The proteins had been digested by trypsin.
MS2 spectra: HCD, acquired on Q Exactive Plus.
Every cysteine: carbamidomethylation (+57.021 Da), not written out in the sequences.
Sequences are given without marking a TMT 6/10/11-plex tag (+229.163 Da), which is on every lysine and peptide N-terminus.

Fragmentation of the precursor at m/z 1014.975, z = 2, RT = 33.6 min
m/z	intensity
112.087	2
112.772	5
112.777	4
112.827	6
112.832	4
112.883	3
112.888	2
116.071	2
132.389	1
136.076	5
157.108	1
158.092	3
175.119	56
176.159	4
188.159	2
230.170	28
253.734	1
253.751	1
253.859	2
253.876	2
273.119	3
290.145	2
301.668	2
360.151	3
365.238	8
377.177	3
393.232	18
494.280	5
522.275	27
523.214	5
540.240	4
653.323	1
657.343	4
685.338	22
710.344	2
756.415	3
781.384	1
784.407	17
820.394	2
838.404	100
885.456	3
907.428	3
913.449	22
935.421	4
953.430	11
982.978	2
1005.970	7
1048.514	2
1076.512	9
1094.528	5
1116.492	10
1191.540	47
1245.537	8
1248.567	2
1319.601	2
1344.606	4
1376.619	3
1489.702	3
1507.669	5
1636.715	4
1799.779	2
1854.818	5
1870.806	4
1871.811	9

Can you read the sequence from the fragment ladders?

Taking the precursor at m/z 1014.975 with its charge of 2+, we get a neutral mass of 2027.935 Da.

y ions, from the C-terminus, starting at water plus a proton (19.018):
y1 175.119: +156.101 = R
y2 290.145: +115.026 = D
y3 377.177: +87.032 = S
y4 540.240: +163.063 = Y
y5 653.323: +113.083 = L/I
y6 710.344: +57.021 = G
y7 781.384: +71.040 = A
y8 838.404: +57.020 = G
y9 953.430: +115.026 = perhaps D
y10 1116.492: +163.062 = Y
y11 1245.537: +129.045 = E
y12 1344.606: +99.069 = V
y13 1507.669: +163.063 = Y
y14 1636.715: +129.046 = E
Gap from the last y ion to MH+: 392.23 = Y with the terminal +229.16

Starting from a proton (1.007), the b series reads from the N-terminus:
b1 393.232: +392.225 = Y with the terminal +229.16
b2 522.275: +129.043 = E
b3 685.338: +163.063 = Y
b4 784.407: +99.069 = V
b5 913.449: +129.042 = E
b6 1076.512: +163.063 = Y
b7 1191.540: +115.028 = perhaps D
b8 1248.567: +57.027 = G
b9 1319.601: +71.034 = A
b10 1376.619: +57.018 = G
b11 1489.702: +113.083 = L/I
b? 1854.818: +365.116 = a stretch that the mass alone does not identify
Last b -> MH+ - H2O (whole peptide): 156.11 = R

What the steps support is YEYVEY[115.028]GAGLYSDR; they leave the rest open. I and L are not distinguished.

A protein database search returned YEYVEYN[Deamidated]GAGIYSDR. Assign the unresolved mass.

N[Deamidated] accounts for the 115.028 gap (calc. 115.027).
The peptide's calculated mass is 2027.932 Da.

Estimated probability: 0.99
Annotated peaks: immonium R-NH3 at 112.09, immonium Y at 136.08, y1-H2O at 157.11, y1-NH3 at 158.09, y1 at 175.12, intact tag at 230.17, y2-NH3 at 273.12, y2 at 290.15, y3-NH3 at 360.15, a1 at 365.24, y3 at 377.18, b1 at 393.23, a2 at 494.28, b2 at 522.28, y4-NH3 at 523.21, y4 at 540.24, y5 at 653.32, a3 at 657.34, b3 at 685.34, y6 at 710.34, a4 at 756.42, y7 at 781.38, b4 at 784.41, y8-H2O at 820.39, y8 at 838.40, a5 at 885.46, b5 at 913.45, y9-H2O at 935.42, y9 at 953.43, precursor-H2O++ at 1005.97, a6 at 1048.51, b6 at 1076.51, y10 at 1116.49, b7 at 1191.54, y11 at 1245.54, b8 at 1248.57, b9 at 1319.60, y12 at 1344.61, b10 at 1376.62, b11 at 1489.70, y13 at 1507.67, y14 at 1636.72, b14 at 1854.82